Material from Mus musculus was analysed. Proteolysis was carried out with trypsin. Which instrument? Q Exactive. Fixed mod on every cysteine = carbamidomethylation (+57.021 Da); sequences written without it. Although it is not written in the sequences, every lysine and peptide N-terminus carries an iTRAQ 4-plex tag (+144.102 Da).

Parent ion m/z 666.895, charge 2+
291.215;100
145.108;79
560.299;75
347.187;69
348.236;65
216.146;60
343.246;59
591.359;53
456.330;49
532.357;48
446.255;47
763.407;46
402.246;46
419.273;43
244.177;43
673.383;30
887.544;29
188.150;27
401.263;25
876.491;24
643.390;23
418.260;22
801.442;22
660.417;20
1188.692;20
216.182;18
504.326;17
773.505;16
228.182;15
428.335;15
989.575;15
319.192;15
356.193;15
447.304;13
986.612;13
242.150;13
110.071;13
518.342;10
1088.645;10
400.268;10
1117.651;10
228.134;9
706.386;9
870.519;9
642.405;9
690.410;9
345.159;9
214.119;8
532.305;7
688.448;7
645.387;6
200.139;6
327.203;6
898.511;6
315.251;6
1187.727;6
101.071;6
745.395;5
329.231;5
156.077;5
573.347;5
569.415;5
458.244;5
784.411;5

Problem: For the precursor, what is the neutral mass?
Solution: Neutral mass = 2 × (m/z − 1.00728) = 1331.775 Da.

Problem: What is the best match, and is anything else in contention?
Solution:
1) AMVNLQIQK	near certain, 99%

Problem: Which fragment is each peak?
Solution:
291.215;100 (y1)
145.108;79 (cleaved tag)
560.299;75 (b4)
347.187;69 (b2)
348.236;65 (unknown)
216.146;60 (b1)
343.246;59 (unknown)
591.359;53 (unknown)
456.330;49 (unknown)
532.357;48 (y3)
446.255;47 (b3)
763.407;46 (unknown)
402.246;46 (y2-17)
419.273;43 (y2)
244.177;43 (unknown)
673.383;30 (b5)
887.544;29 (y6)
188.150;27 (a1)
401.263;25 (y2-18)
876.491;24 (unknown)
643.390;23 (y4-17)
418.260;22 (a3)
801.442;22 (b6)
660.417;20 (y4)
1188.692;20 (unknown)
216.182;18 (unknown)
504.326;17 (unknown)
773.505;16 (y5)
228.182;15 (unknown)
428.335;15 (unknown)
989.575;15 (unknown)
319.192;15 (a2)
356.193;15 (internal-NLQ)
447.304;13 (unknown)
986.612;13 (y7)
242.150;13 (internal-LQ)
110.071;13 (unknown)
518.342;10 (unknown)
1088.645;10 (unknown)
400.268;10 (unknown)
1117.651;10 (y8)
228.134;9 (internal-NL)
706.386;9 (unknown)
870.519;9 (y6-17)
642.405;9 (y4-18)
690.410;9 (unknown)
345.159;9 (internal-MVN)
214.119;8 (internal-VN)
532.305;7 (a4)
688.448;7 (unknown)
645.387;6 (a5)
200.139;6 (internal-NL-28)
327.203;6 (internal-VNL)
898.511;6 (unknown)
315.251;6 (unknown)
1187.727;6 (unknown)
101.071;6 (immonium Q)
745.395;5 (unknown)
329.231;5 (unknown)
156.077;5 (unknown)
573.347;5 (unknown)
569.415;5 (unknown)
458.244;5 (internal-MVNL)
784.411;5 (b6-17)

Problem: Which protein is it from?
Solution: CDGSH iron-sulfur domain-containing protein 1 (Cisd1, Q91WS0), residues 43 to 51.

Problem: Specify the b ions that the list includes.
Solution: b1, b2, b3, b4, b5 and b6.

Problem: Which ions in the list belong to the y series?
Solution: y1, y2, y3, y4, y5, y6, y7 and y8.